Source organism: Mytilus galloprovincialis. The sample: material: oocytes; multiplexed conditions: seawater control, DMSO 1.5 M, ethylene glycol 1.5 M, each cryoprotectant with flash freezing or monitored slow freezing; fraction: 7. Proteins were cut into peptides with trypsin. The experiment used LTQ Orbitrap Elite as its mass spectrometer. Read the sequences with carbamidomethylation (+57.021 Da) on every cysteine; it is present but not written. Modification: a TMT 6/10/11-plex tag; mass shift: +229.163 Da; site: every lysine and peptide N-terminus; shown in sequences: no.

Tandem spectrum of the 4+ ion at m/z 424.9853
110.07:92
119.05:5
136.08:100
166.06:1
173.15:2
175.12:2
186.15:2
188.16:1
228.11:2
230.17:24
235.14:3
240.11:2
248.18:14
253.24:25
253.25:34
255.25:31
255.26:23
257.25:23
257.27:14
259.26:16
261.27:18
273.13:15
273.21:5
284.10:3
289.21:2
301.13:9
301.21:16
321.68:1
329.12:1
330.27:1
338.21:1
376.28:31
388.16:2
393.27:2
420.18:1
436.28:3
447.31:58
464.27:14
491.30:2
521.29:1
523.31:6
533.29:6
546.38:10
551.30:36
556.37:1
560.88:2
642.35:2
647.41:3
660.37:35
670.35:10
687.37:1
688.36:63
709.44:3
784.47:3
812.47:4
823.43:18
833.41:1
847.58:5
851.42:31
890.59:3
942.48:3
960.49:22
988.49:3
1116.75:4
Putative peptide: AYSHYHYVAK (confidence 99%)
Chemical formula: C75[13C]8H119N17[15N]2O19
Calculated monoisotopic mass: 1695.9139 Da
Precursor error: -1.0 ppm
Bond coverage: 9 of 9
Species: Mytilus galloprovincialis
Neutral mass: 1695.912 Da
Order taken from the database: none
Interpreted peaks: 110.07 [H immonium]; 136.08 [Y immonium]; 230.17 [tag ion]; 273.13 [internal-HY-CO]; 273.21 [a1]; 301.13 [internal-HY]; 301.21 [b1]; 376.28 [y1]; 388.16 [internal-YSH]; 436.28 [a2]; 447.31 [y2]; 464.27 [b2]; 523.31 [a3]; 533.29 [b3-H2O]; 546.38 [y3]; 551.30 [b3]; 660.37 [a4]; 670.35 [b4-H2O]; 688.36 [b4]; 709.44 [y4]; 823.43 [a5]; 833.41 [b5-H2O]; 851.42 [b5]; 960.49 [a6]; 988.49 [b6]